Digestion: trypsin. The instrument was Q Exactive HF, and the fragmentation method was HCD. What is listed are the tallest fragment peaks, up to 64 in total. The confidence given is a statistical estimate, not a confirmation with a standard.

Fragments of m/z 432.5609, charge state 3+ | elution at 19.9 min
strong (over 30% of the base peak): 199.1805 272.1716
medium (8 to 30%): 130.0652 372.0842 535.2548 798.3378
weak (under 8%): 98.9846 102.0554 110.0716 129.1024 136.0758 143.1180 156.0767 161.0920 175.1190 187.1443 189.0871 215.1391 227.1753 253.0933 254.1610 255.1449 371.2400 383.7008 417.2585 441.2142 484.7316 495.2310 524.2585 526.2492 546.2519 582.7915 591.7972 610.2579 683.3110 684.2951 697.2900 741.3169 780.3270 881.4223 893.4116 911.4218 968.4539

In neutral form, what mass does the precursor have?
1294.661 Da, where the mass equals 3 times (m/z − 1.00728).

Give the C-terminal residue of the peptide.
Arginine (R)

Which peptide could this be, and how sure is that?
* IITSDK[+114.0429]HDPR (prob. 99%)

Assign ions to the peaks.
imm H at 110.07 | internal TS-CO at 161.09 | y1 at 175.12 | internal IT-CO at 187.14 | internal TS at 189.09 | a2 at 199.18 | internal IT at 215.14 | b2 at 227.18 | internal HD at 253.09 | y2-H2O at 254.16 | y2-NH3 at 255.14 | y2 at 272.17 | y5++ at 383.70 | y6++ at 441.21 | y7++ at 484.73 | internal DK[+114.0429]H at 495.23 | y4 at 524.26 | y8-H2O++ at 526.25 | y8++ at 535.25 | internal TSDK[+114.0429] at 546.25 | y9-H2O++ at 582.79 | y9++ at 591.80 | internal DK[+114.0429]HD at 610.26 | y6 at 881.42 | y7 at 968.45